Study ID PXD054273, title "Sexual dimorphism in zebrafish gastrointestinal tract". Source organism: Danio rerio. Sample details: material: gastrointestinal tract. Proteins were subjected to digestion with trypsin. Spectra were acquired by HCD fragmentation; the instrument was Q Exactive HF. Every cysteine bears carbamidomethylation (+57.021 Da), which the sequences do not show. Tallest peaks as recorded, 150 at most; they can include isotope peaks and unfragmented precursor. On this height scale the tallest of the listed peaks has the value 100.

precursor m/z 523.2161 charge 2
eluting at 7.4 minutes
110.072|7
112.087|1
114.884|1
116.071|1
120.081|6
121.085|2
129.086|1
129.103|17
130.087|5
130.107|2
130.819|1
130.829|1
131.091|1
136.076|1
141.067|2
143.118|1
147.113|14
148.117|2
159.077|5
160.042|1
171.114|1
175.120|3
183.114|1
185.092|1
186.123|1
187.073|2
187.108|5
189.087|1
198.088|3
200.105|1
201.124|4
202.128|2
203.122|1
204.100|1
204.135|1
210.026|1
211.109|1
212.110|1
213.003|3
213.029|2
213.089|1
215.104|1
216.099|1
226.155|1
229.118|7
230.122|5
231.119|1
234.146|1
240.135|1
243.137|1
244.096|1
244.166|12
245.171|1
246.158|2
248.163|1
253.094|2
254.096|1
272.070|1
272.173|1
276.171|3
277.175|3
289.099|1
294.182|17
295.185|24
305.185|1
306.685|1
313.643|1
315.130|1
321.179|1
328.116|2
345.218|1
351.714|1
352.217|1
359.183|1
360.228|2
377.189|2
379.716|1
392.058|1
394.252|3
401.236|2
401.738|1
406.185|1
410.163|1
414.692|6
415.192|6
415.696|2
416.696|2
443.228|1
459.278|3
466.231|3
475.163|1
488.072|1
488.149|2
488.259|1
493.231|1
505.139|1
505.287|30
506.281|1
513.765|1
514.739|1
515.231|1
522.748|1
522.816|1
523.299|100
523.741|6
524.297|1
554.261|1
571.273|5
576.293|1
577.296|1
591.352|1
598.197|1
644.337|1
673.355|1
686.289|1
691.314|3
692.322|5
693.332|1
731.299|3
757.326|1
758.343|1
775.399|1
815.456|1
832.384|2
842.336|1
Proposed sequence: DAQCPDDPK
Assignment confidence: 98%
Mods: only the fixed ones
Calculated monoisotopic mass: 1044.4182 Da
Mass error: -0.6 ppm
Intensity explained: 18%
Bond coverage: 5 of 8
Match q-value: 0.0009
Neutral mass: 1044.418 Da
Ion assignments: y1-18 129.103, y1-17 130.087, y1-18 isotope 130.107, y1 147.113, y1 isotope 148.117, a2 159.077, b2 187.073, y2-18 226.155, y2 244.166, y2 isotope 245.171, b3 315.130, b4 475.163, y5 571.273, y6 731.299, y7-17 842.336